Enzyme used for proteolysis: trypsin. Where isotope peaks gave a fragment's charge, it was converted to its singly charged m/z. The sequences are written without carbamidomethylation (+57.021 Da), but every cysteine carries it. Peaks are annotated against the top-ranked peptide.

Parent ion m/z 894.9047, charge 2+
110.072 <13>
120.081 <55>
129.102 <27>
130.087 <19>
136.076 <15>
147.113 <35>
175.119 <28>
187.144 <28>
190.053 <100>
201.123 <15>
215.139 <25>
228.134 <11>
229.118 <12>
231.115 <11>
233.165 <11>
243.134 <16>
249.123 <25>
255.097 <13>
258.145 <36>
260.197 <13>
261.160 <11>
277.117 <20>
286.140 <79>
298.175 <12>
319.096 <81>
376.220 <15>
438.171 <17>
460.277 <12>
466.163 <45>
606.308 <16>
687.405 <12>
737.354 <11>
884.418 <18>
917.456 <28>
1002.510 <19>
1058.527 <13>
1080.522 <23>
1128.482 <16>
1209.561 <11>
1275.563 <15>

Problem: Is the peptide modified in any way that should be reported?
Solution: Yes, it has deamidation on N7.

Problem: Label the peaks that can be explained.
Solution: y1 +K at 147.113, y3 +TQ at 376.220, y5 +TE at 606.308, y6 +M at 737.354, y7 +F at 884.418, y9 +N(deam)E at 1128.482, y10 +F at 1275.563, b3 +DGL at 286.140, y1-H2O at 129.102, y1-NH3 at 130.087, a3 at 258.145, imm(F) at 120.081

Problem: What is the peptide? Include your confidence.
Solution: DGLIDFN(deam)EFMTETQK
ID confidence: 0.95

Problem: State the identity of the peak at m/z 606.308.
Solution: Peak at m/z 606.308, assigned y5: the last 5 residues (TETQK), charge 1+.